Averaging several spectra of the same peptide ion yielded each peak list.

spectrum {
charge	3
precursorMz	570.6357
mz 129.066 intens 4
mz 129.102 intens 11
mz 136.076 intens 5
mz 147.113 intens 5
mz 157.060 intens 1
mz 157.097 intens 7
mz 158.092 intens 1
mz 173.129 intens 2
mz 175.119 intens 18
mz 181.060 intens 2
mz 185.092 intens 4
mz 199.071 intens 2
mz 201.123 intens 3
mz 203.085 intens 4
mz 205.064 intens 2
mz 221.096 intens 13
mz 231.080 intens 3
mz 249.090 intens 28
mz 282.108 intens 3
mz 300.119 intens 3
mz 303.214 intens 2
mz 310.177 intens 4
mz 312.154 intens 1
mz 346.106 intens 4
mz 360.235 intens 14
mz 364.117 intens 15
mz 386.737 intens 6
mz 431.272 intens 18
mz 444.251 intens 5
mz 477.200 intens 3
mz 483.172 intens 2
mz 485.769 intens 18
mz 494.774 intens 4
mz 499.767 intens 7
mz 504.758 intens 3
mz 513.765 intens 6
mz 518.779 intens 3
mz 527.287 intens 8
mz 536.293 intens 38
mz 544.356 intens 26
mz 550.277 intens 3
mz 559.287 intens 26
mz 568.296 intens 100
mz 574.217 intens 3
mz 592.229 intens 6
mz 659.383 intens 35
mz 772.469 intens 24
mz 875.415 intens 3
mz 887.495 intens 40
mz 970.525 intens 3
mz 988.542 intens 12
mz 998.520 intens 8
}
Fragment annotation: y10(2+) (568.30), y8 (887.50), y10-64(2+) (536.29), y6 (659.38), internal-M[Oxidation]T (249.09), y10-18(2+) (559.29), y5 (544.36), y7 (772.47), y1 (175.12), y4 (431.27), y9-18(2+) (485.77), internal-M[Oxidation]TD (364.12), y3 (360.24), internal-M[Oxidation]T-28 (221.10), y9 (988.54), y7(2+) (386.74), y8(2+) (444.25), internal-AG (129.07), internal-M[Oxidation]TD-18 (346.11), y9(2+) (494.77), internal-M[Oxidation]T-18 (231.08), internal-M[Oxidation]TDL (477.20), y9-18 (970.53), y2 (303.21), y1-17 (158.09)
Peptide call: M[Oxidation]SVIKM[Oxidation]TDLDLAGKR, probability 0.99
PTMs: oxidation on M1 and oxidation on M6
Calculated mass: 1708.8852 Da
Protein's organism: Escherichia coli

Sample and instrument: Sample origin: Escherichia coli. Method used for fragmentation: HCD.